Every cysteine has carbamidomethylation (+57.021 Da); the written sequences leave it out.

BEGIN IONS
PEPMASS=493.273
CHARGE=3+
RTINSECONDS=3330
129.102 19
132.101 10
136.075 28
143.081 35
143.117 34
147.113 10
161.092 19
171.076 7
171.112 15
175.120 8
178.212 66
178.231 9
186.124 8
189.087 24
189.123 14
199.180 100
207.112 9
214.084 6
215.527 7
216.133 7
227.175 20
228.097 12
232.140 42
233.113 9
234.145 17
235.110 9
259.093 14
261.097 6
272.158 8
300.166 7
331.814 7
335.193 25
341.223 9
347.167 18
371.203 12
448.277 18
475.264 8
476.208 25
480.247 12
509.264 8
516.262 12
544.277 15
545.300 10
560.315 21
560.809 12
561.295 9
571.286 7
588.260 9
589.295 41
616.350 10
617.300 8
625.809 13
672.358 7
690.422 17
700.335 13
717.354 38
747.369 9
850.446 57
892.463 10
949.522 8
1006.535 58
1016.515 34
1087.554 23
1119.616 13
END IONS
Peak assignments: 129.102 is y1-H2O, 147.113 is y1, 161.092 is a2, 171.076 is b2-H2O, 189.087 is b2, 216.133 is y2-H2O, 228.097 is b3-H2O, 234.145 is y2, 272.158 is internal TGI, 335.193 is y3, 448.277 is y4, 475.264 is y7²⁺, 516.262 is internal CK[GG]I, 560.315 is y9²⁺, 690.422 is y5, 850.446 is y6, 949.522 is y7, 1006.535 is y8, 1119.616 is y9
Rank 1: STGILGVCK[GG]ITSK
Reliability: 0.99
Next best: none
PTMs: a diglycine remnant of ubiquitin on K9 | Chemical formula: C62H112N18O21S | Monoisotopic mass: 1476.7970 Da | Share of listed intensity explained: 31% | Bonds covered: 10 of 12 | Observed mass: 1476.797 Da

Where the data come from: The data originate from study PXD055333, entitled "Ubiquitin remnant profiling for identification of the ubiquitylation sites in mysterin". Species of origin: Homo sapiens. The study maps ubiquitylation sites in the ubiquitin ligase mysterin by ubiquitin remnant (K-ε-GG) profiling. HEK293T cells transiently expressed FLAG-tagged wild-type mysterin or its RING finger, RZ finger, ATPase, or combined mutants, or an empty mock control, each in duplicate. Protease: trypsin. Spectra from Orbitrap Fusion Lumos, fragmentation method HCD.